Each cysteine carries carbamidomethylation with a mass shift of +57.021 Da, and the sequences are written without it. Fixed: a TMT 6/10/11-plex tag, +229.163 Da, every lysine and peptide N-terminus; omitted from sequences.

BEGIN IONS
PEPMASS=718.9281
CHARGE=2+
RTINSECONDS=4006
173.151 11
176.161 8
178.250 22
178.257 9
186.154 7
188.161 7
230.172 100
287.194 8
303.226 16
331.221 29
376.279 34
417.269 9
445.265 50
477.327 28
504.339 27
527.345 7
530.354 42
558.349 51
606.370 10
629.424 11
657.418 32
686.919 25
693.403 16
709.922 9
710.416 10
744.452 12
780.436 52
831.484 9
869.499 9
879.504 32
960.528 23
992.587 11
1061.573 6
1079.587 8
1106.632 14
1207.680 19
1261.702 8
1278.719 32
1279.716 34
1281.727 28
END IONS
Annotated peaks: y1 = 376.28, y2 = 477.33, y6 = 879.50, y7 = 992.59, y8 = 1106.63, b1 = 331.22, b2 = 445.27, b3 = 558.35, b7 = 960.53, b8 = 1061.57, a1 = 303.23, a2 = 417.27, a3 = 530.35, prec-H2O^2 = 709.92, prec-NH3^2 = 710.42, intact tag = 230.17
Candidates:
  TNLDSISTK, 95%
Elemental formula: C56[13C]8H111N13[15N]2O21
Backbone bonds with an ion: 5 of 8
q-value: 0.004
Source protein: Putative transcriptional regulator, TetR family (Dhaf_2537, B8FUF0)
Location: 22-30
Order not shown by the fragments: D4-S7

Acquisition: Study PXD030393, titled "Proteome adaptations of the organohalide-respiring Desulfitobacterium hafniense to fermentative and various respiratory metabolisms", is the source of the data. Source species: Desulfitobacterium hafniense DCB-2. Digestion of the proteins employed trypsin. The spectra come from Orbitrap Fusion Lumos, and fragmentation was by HCD.